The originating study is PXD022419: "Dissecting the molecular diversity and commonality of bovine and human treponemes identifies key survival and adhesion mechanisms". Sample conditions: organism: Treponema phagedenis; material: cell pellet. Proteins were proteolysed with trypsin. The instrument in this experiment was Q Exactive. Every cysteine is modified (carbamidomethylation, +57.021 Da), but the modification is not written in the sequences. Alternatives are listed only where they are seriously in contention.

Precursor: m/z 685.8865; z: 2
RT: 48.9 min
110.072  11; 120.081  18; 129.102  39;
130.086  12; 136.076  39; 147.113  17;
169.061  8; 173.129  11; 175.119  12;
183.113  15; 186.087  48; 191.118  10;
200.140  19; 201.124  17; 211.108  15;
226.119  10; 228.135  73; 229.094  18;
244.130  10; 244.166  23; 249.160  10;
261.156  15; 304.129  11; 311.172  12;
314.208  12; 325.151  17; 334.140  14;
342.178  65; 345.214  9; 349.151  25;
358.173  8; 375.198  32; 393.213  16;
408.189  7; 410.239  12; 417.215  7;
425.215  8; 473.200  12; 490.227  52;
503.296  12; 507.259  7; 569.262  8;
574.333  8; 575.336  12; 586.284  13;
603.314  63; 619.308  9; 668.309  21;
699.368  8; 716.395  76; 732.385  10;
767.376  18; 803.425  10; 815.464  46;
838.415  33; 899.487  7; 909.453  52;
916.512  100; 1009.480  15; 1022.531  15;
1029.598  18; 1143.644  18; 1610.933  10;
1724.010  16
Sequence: LNNLTVIIDNNK, 0.99
Mods: none | Molecular formula: C59H103N17O20 | Share of listed intensity explained: 59% | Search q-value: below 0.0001 | Observed mass: 1369.758 Da | Residues the ladder does not order: L1-N2
Matched peaks:
110.072  11 unassigned; 120.081  18 unassigned; 129.102  39 y1-H2O+;
130.086  12 y1-NH3+; 136.076  39 unassigned; 147.113  17 y1+;
169.061  8 unassigned; 173.129  11 int(TV-CO); 175.119  12 unassigned;
183.113  15 int(TV-H2O); 186.087  48 unassigned; 191.118  10 unassigned;
200.140  19 a2+; 201.124  17 int(TV); 211.108  15 b2-NH3+;
226.119  10 unassigned; 228.135  73 b2+; 229.094  18 int(NN);
244.130  10 y2-NH3+; 244.166  23 unassigned; 249.160  10 unassigned;
261.156  15 y2+; 304.129  11 unassigned; 311.172  12 unassigned;
314.208  12 int(LTV); 325.151  17 b3-NH3+; 334.140  14 unassigned;
342.178  65 b3+; 345.214  9 unassigned; 349.151  25 unassigned;
358.173  8 y3-NH3+; 375.198  32 y3+; 393.213  16 unassigned;
408.189  7 unassigned; 410.239  12 unassigned; 417.215  7 unassigned;
425.215  8 unassigned; 473.200  12 y4-NH3+; 490.227  52 y4+;
503.296  12 unassigned; 507.259  7 unassigned; 569.262  8 unassigned;
574.333  8 unassigned; 575.336  12 unassigned; 586.284  13 y5-NH3+;
603.314  63 y5+; 619.308  9 unassigned; 668.309  21 unassigned;
699.368  8 y6-NH3+; 716.395  76 y6+; 732.385  10 unassigned;
767.376  18 unassigned; 803.425  10 unassigned; 815.464  46 y7+;
838.415  33 unassigned; 899.487  7 y8-NH3+; 909.453  52 unassigned;
916.512  100 y8+; 1009.480  15 unassigned; 1022.531  15 unassigned;
1029.598  18 y9+; 1143.644  18 y10+; 1610.933  10 unassigned;
1724.010  16 unassigned
Likely interfering peptide: ANYLAAVYCTPK/2 at m/z 685.84, with b2+ = 186.087; y2+ = 244.166; y3+ = 345.214; b3+ = 349.151; y5+ = 668.309; y6+ = 767.376; y7+ = 838.415; y8+ = 909.453; y9+ = 1022.531